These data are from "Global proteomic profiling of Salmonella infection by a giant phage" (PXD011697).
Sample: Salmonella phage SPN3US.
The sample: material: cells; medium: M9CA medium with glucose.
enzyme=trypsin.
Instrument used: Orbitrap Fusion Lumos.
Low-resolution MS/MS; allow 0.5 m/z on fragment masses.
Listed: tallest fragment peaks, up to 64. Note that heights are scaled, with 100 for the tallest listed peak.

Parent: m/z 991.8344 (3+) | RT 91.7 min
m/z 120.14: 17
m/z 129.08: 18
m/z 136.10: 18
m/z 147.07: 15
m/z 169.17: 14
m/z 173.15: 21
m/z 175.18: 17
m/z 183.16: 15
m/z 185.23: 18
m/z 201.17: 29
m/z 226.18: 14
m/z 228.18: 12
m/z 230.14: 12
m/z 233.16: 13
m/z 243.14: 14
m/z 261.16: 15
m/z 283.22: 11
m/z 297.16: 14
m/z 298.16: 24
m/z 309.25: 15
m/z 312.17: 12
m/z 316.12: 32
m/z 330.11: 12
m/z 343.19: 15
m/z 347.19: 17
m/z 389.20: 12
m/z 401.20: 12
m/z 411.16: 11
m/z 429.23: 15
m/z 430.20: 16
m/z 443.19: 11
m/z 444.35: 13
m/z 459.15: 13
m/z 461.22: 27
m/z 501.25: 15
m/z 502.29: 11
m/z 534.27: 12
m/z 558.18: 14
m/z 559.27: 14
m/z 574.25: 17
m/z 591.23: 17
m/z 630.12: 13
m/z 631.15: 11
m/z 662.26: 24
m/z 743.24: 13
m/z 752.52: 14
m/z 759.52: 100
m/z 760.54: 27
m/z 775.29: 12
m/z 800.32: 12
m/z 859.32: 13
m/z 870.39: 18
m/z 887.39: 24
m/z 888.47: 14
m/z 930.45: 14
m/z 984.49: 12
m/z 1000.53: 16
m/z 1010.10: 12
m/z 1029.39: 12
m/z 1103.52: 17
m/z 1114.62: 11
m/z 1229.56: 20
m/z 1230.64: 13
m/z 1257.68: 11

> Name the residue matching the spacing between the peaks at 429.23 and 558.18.
Spacing 128.95 -> glutamate (E), residue mass 129.04.

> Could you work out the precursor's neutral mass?
Mass (neutral) 2972.481 Da, computed as (m/z − 1.00728) × 3.

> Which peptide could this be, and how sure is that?
VTDLENQGKDFQQQIDNLQGQINSLK (prob. 99%)

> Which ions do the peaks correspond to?
120.14 → imm(F)
129.08 → y1-H2O
147.07 → y1
173.15 → a2
201.17 → b2
243.14 → y2-NH3
316.12 → b3
330.11 → y3-NH3
347.19 → y3
411.16 → b4-H2O
429.23 → b4
443.19 → y4-H2O
461.22 → y4
558.18 → b5
574.25 → y5
752.52 → b13^2
759.52 → y7
760.54 → y7 M+1
800.32 → b7
870.39 → y8-NH3
887.39 → y8
888.47 → y8 M+1
930.45 → b16^2
1000.53 → y9
1114.62 → y10
1229.56 → y11 or b11-H2O

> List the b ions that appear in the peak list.
b2, b3, b4, b5, b7, b13 and b16.

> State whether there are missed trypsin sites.
Yes, 1: after K9.

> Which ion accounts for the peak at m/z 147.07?
Identity of m/z 147.07: y1 - the last residue (K), charge 1+.